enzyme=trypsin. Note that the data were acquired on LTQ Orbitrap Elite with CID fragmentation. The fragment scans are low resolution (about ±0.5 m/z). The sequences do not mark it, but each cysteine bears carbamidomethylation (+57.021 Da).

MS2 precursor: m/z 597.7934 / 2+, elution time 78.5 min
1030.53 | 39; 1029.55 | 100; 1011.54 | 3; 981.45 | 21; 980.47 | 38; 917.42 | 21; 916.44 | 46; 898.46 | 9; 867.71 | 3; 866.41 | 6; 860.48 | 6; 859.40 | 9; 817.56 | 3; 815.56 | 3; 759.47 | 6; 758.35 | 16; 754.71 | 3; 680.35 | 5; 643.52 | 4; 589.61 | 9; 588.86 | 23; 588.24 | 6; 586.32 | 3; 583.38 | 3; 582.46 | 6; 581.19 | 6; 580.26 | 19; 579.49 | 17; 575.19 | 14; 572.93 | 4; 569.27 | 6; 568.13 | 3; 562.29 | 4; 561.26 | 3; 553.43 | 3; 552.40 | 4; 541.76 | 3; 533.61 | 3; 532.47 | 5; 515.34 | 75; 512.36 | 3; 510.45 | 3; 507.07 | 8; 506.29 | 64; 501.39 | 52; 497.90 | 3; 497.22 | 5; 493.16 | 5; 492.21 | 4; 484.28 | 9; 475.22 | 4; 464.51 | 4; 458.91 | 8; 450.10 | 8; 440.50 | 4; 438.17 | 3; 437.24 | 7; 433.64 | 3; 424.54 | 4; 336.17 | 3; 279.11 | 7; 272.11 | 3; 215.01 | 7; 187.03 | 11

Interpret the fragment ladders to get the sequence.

Precursor at m/z 597.7934 and 2+, hence neutral mass 1193.572 Da.

y series, C-terminal residue first, counted from water plus a proton (19.018):
y2 279.11: +260.09 = a gap that fits E + M, or F + L/I, or L/I + M(+15.99), or P + Y (order open)
y3 336.17: +57.06 = G
y4 437.24: +101.07 = T
y5 552.40: +115.16 = D
y ion 680.35: +127.95 = a gap that fits K/Q, or A + G (order open)
y ion 980.47: +300.12 = a gap that fits H + Y, or N + W (order open)
Mass difference, last y ion to MH+: 214.11 = a gap that fits D + V, or L/I + T (order open)

b ions in order from the N-terminus, measured from a proton (1.007):
b ion 515.34: +514.33 = a gap, not read here
b ion 586.32: +70.98 = A
b ion 758.35: +172.03 = a gap that fits A + T, or D + G (order open)
b ion 859.40: +101.05 = T
b ion 916.44: +57.04 = G
b ion 1029.55: +113.11 = L/I
Between the last b ion and the whole peptide (MH+ - H2O): 147.02 = F

The complement of y 552.40 lies 56.87 from b 586.32: G

What the steps support is <214.11><300.12>AGDTGLF; they leave the rest open. I and L are not distinguished.

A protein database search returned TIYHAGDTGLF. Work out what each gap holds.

214.11: TI, 214.132 by calculation
300.12: YH, 300.122 by calculation
Peptide mass: 1193.572 Da (calculated).

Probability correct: 99%
Fragment assignments: a2 = 187.03, y2 = 279.11, y3 = 336.17, y4 = 437.24, y4 M+1 = 438.17, b4-H2O = 497.22, b4 = 515.34, y5 = 552.40, b5 = 586.32, parent-H2O(2+) = 588.86, y7 = 680.35, b7 = 758.35, b7 M+1 = 759.47, b8 = 859.40, b8 M+1 = 860.48, b9-H2O = 898.46, b9 = 916.44, b9 M+1 = 917.42, y9 = 980.47, y9 M+1 = 981.45, b10-H2O = 1011.54, b10 = 1029.55, b10 M+1 = 1030.53